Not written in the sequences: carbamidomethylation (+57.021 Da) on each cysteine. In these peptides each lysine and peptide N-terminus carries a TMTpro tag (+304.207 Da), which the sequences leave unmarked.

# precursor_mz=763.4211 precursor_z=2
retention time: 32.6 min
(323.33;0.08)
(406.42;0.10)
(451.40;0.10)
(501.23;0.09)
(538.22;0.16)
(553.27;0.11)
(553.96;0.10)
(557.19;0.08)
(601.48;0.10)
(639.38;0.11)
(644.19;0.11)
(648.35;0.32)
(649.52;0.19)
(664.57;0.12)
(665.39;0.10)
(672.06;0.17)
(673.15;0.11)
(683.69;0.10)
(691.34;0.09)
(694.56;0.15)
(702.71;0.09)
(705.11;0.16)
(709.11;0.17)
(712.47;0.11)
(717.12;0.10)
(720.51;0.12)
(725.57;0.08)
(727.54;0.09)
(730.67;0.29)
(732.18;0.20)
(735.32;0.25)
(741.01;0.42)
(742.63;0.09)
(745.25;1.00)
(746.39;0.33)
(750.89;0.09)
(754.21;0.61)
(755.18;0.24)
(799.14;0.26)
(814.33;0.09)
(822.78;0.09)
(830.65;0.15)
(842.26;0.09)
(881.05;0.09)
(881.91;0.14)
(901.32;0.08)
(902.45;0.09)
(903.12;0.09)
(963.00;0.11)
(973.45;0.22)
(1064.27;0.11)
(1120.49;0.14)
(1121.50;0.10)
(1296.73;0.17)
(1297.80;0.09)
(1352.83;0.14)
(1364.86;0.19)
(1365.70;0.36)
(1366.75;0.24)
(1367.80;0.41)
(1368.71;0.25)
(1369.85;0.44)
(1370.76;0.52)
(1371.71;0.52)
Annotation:
- 451.40: y1
- 538.22: y2
- 712.47: y4
- 973.45: y7
- 1120.49: y8
- 553.27: b2
- 814.33: b5
- 901.32: b6
- 754.21: precursor-H2O++
- 1121.50: y8 isotope
What it could be:
* TFSSSSSSK, 99%
PTMs: only the fixed ones
Molecular formula: C53[13C]14H110N12[15N]4O23
Intensity explained: 14%
Bond coverage: 6 of 8
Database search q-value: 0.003
From protein: Smoothelin (SMTN, P53814)
Measured neutral mass: 1524.828 Da

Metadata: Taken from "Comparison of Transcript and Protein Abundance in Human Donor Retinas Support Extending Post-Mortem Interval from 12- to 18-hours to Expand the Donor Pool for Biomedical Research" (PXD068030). Sample from Homo sapiens. The sample: material: retina (macular punch inferior to fovea); mixed in multiplex: post-mortem interval 12 h and 18 h, 7 donors; fraction: high pH fraction 28% acetonitrile. Enzyme used for proteolysis: trypsin. Fragmentation: CID; instrument: Orbitrap Eclipse. Fragment masses are of low resolution, good to about 0.5 m/z.